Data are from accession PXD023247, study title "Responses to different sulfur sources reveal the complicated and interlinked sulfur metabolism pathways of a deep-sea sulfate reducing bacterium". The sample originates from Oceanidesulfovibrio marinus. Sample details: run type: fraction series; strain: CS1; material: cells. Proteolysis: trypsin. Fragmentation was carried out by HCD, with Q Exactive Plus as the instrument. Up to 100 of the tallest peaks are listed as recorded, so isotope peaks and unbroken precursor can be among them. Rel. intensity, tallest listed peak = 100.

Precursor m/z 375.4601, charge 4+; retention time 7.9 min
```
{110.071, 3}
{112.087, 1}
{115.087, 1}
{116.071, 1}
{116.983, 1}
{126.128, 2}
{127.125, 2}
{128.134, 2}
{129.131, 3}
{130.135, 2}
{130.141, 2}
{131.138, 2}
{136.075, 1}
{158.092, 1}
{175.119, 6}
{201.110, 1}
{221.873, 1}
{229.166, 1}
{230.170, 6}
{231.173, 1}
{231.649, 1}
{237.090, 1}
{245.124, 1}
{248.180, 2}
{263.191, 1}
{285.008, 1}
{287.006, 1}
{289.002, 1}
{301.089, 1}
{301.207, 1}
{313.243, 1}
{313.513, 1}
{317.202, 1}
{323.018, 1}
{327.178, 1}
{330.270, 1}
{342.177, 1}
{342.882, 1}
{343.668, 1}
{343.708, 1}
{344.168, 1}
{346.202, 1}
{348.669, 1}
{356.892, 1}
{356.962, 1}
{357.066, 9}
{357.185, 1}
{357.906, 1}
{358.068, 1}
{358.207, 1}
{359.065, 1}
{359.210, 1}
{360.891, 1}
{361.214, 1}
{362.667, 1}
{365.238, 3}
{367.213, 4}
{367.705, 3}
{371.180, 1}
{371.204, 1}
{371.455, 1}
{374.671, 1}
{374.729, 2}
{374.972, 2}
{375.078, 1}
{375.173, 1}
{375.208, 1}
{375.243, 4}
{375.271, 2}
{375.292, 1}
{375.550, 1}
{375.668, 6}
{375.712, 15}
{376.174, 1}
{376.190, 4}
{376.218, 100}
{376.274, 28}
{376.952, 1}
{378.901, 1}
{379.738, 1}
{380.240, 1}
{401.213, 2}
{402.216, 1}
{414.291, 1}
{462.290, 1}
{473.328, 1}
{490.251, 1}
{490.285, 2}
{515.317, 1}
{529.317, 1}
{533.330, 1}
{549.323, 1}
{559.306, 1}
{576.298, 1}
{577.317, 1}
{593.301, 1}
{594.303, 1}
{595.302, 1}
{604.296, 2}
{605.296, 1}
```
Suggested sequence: (+229.16)-EMNHK(+229.16)PER
Match probability: 90%
Modified residues: a TMT 6/10/11-plex tag on the N-terminus and a TMT 6/10/11-plex tag on K5
Elemental formula: C58[13C]8H109N17[15N]2O18S
Theoretical neutral mass: 1497.8128 Da
Mass error: -1.0 ppm
Bond coverage: 5 of 7
Observed mass: 1497.811 Da
Order not fixed by the main ion series: E1-M2, P6-E7
Ion assignments: 110.071 [immonium H] | 112.087 [immonium R-NH3] | 126.128 [reporter ion] | 127.125 [reporter ion] | 128.134 [reporter ion] | 129.131 [reporter ion] | 130.135 [reporter ion] | 130.141 [reporter ion] | 131.138 [reporter ion] | 158.092 [y1-NH3] | 175.119 [y1] | 201.110 [y3++] | 230.170 [cleaved tag] | 231.173 [cleaved tag M+1] | 362.667 [b4-NH3++] | 371.180 [b4++] | 371.204 [precursor-NH3++++] | 371.455 [precursor-NH3++++ M+1] | 379.738 [y4++] | 380.240 [y4++ M+1] | 401.213 [y3] | 402.216 [y3 M+1] | 490.251 [b2] | 576.298 [a3] | 604.296 [b3] | 605.296 [b3 M+1]